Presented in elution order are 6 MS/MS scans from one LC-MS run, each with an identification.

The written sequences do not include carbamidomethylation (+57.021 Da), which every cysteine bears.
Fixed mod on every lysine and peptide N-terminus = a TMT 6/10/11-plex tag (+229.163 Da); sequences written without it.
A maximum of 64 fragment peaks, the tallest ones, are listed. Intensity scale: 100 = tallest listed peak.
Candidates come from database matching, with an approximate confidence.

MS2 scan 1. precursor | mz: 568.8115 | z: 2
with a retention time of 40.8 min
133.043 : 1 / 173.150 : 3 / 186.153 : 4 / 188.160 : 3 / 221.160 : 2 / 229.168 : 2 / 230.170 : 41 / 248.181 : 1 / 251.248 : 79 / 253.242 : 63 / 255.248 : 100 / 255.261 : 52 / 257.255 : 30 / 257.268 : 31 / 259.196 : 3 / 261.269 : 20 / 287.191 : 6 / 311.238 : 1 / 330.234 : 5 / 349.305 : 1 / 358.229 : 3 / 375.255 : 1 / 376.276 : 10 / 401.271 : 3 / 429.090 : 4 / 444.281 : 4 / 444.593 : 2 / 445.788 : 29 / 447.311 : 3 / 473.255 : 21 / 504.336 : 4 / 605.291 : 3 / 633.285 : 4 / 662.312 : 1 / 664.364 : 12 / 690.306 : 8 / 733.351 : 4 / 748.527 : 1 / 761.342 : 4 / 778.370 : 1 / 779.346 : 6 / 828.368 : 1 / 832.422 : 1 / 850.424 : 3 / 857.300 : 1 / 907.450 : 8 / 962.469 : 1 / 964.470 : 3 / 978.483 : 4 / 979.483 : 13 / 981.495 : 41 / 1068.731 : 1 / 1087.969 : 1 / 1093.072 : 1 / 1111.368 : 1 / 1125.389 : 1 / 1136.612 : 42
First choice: GADCGAK 0.90
Matched intensity: 25%
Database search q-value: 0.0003
Ion assignments: [(133.043, "Imm-C(cam)"), (230.170, "intact tag"), (259.196, "a1"), (287.191, "b1"), (330.234, "a2"), (358.229, "b2"), (376.276, "y1"), (447.311, "y2"), (473.255, "b3"), (504.336, "y3"), (605.291, "a4"), (633.285, "b4"), (662.312, "a5"), (664.364, "y4"), (690.306, "b5"), (733.351, "a6"), (761.342, "b6"), (832.422, "y6-H2O"), (850.424, "y6"), (1136.612, "precursor")]

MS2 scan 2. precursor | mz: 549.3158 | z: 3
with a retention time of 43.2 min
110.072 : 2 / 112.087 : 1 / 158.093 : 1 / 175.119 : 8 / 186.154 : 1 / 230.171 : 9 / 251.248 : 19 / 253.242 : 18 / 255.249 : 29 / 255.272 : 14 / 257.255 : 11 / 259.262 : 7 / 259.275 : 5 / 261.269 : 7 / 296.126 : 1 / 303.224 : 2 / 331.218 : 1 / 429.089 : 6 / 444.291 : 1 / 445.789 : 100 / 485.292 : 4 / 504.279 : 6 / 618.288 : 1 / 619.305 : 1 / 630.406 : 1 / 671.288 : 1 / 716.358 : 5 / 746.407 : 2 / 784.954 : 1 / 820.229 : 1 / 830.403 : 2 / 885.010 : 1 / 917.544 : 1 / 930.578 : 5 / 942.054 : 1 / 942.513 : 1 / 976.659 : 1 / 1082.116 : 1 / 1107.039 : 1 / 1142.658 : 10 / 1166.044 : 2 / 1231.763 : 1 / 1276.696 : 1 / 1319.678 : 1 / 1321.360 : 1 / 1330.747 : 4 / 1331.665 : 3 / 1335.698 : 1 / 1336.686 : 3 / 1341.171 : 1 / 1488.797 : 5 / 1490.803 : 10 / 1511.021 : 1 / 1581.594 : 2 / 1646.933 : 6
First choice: TQKNPDTVER 0.90
Matched intensity: 15%
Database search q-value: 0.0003
Ion assignments: [(112.087, "Imm-R-NH3"), (158.093, "y1-NH3"), (175.119, "y1"), (230.171, "intact tag"), (303.224, "a1"), (331.218, "b1"), (504.279, "y4"), (619.305, "y5"), (716.358, "y6"), (830.403, "y7"), (930.578, "b4"), (1142.658, "b6")]

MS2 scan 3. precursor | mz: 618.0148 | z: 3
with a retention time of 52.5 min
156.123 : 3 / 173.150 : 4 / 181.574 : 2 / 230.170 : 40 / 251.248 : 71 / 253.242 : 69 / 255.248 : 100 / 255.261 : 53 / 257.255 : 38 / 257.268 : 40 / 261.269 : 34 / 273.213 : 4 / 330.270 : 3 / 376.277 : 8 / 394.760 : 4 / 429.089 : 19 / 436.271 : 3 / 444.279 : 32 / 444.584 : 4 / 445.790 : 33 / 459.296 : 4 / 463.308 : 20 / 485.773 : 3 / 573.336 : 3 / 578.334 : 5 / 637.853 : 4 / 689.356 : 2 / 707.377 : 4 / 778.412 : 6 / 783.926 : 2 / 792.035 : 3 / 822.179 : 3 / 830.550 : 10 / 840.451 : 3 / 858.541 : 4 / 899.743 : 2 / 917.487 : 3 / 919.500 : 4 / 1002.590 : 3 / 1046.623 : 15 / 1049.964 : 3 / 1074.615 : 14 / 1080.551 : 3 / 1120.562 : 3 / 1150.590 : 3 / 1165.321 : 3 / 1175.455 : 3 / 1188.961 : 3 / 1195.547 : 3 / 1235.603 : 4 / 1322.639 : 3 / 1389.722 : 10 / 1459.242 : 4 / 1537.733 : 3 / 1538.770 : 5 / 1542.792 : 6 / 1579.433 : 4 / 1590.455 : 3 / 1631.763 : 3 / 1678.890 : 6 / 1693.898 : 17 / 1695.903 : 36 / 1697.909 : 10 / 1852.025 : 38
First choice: AKEASEAEDSK 0.90
Matched intensity: 22%
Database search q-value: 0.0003
Ion assignments: [(230.170, "intact tag"), (273.213, "a1"), (376.277, "y1"), (463.308, "y2"), (573.336, "b7++"), (578.334, "y3"), (637.853, "b8++"), (707.377, "y4"), (778.412, "y5"), (830.550, "a4"), (858.541, "b4"), (1046.623, "a6"), (1074.615, "b6"), (1389.722, "b9"), (1852.025, "precursor")]

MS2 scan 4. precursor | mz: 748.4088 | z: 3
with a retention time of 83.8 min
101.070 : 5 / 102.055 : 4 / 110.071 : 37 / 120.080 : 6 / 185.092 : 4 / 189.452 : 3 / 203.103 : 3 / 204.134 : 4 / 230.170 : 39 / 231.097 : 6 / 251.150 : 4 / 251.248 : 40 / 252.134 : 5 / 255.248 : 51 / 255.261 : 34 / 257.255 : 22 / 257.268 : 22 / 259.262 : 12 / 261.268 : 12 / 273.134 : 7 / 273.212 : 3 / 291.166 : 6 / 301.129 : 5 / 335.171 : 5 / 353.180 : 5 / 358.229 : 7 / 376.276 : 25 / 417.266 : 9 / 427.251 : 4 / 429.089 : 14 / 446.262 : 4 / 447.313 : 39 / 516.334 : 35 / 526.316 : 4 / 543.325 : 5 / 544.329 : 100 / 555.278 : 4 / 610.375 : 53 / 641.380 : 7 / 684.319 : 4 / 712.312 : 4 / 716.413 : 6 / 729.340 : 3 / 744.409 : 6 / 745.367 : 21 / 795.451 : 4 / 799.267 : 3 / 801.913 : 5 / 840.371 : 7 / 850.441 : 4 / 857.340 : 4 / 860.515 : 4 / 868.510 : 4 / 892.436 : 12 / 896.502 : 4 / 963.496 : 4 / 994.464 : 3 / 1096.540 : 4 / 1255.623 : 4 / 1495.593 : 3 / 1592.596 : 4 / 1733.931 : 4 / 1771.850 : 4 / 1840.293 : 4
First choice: AGSVPPGTTEEQLHYAK 0.99
Matched intensity: 57%
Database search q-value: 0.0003
Ion assignments: [(101.070, "Imm-Q"), (102.055, "Imm-E"), (110.071, "Imm-H"), (185.092, "int TT-H2O"), (203.103, "int TT"), (230.170, "intact tag"), (231.097, "int TE"), (251.150, "int LH"), (252.134, "int PPG"), (273.134, "int HY-CO"), (273.212, "a1"), (301.129, "int HY"), (353.180, "int PPGT"), (358.229, "b2"), (376.276, "y1"), (417.266, "a3"), (427.251, "b3-H2O"), (447.313, "y2"), (516.334, "a4"), (526.316, "b4-H2O"), (544.329, "b4"), (610.375, "y3"), (641.380, "b5"), (795.451, "b7"), (801.913, "y12++"), (850.441, "y13++"), (860.515, "y5"), (868.510, "a8"), (896.502, "b8"), (963.496, "y16-NH3++"), (1255.623, "b11")]

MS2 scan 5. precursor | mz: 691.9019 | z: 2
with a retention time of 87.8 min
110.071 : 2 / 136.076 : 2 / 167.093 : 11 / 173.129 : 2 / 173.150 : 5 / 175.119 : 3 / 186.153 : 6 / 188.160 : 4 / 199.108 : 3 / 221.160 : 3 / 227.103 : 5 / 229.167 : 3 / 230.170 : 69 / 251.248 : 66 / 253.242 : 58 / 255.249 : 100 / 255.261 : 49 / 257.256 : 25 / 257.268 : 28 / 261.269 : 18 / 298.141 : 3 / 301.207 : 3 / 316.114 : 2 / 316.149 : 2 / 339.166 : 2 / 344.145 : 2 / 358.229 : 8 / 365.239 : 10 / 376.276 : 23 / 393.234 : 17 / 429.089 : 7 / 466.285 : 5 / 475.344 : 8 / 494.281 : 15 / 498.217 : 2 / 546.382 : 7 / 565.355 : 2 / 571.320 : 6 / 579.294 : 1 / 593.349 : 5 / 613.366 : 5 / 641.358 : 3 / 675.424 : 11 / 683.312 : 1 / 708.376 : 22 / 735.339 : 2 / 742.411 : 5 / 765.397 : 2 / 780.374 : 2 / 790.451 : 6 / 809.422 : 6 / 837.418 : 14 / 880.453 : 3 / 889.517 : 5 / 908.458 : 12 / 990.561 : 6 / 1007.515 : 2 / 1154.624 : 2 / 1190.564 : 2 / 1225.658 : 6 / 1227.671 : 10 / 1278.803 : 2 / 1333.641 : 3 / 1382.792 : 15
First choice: YTVDEAVK 0.99
Matched intensity: 37%
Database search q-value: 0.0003
Ion assignments: [(136.076, "Imm-Y"), (230.170, "intact tag"), (298.141, "int TVD-H2O"), (316.114, "int DEA"), (316.149, "int TVD"), (344.145, "int VDE"), (365.239, "a1"), (376.276, "y1"), (393.234, "b1"), (466.285, "a2"), (475.344, "y2"), (494.281, "b2"), (546.382, "y3"), (565.355, "a3"), (593.349, "b3"), (675.424, "y4"), (708.376, "b4"), (790.451, "y5"), (809.422, "a5"), (837.418, "b5"), (889.517, "y6"), (908.458, "b6"), (990.561, "y7"), (1007.515, "b7"), (1382.792, "precursor")]

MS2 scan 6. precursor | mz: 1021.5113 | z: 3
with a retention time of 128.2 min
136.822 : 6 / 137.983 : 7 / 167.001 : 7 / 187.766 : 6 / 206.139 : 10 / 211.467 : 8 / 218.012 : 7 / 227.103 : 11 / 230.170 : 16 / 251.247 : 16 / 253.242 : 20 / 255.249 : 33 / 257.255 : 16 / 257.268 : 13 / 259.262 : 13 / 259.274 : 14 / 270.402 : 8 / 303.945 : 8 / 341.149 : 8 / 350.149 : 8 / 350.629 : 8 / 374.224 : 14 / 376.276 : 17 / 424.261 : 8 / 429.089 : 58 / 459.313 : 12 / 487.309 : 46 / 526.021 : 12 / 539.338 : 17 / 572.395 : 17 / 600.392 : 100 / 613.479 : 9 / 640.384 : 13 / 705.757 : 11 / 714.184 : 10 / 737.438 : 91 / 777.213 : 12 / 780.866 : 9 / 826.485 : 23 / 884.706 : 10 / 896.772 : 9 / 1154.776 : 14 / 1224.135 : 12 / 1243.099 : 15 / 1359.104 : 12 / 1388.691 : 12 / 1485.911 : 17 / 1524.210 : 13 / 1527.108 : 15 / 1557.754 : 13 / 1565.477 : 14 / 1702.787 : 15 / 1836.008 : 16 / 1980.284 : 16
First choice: SGLLPEQSGAAGGPSGEDEEDLPTYK 0.90
Matched intensity: 40%
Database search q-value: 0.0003
Ion assignments: [(230.170, "intact tag"), (374.224, "b2"), (376.276, "y1"), (459.313, "a3"), (487.309, "b3"), (539.338, "y2"), (572.395, "a4"), (600.392, "b4"), (640.384, "y3"), (737.438, "y4"), (826.485, "b6")]

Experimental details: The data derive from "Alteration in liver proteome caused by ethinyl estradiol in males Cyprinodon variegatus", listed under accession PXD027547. Species sampled: Cyprinodon variegatus. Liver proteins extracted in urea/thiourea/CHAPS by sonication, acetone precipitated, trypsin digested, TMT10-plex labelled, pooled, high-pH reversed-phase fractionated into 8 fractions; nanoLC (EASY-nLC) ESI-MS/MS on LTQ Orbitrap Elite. Conditions of this sample: run type: fraction series; material: liver; sex: male; TMT mix: 5 ethinyl estradiol 100 ng/L pools and 5 solvent control (DMSO) pools; time: 7 days exposure. Protease for the digest: trypsin. MS instrument: LTQ Orbitrap Elite.